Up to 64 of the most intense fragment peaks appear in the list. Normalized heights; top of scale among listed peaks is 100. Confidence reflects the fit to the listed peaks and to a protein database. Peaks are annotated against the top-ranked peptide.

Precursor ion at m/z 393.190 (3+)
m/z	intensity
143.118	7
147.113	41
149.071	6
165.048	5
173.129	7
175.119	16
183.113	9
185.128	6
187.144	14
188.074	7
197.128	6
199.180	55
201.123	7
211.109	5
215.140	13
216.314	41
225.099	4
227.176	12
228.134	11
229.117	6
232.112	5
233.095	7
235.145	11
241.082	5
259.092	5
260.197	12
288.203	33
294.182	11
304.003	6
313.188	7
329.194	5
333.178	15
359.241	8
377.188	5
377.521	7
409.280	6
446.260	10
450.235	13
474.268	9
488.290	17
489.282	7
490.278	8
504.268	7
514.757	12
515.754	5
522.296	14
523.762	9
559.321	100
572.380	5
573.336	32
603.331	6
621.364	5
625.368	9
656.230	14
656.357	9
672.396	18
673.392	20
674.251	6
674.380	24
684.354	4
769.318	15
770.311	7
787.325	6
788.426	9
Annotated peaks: y1 = 147.113, y3++ = 187.144, y7-H2O++ = 450.235, y8-H2O++ = 514.757, y2 = 260.197, y8++ = 523.762, y5 = 625.368, y6 = 788.426, a2 = 233.095, y5++ = 313.188
Interpretation: MEEYHDLLK (prob. 99%)
PTMs: none; Formula: C52H80N12O17S; Cleavages seen: 6 of 8; Observed mass: 1176.548 Da; Order not shown by the fragments: H5-D6

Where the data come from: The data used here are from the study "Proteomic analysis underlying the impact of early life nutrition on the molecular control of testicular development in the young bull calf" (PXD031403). Organism(s): Bos taurus. The sample: material: testes parenchyma. Proteins were digested with trypsin. Fragmentation was carried out by HCD, with Q Exactive as the instrument.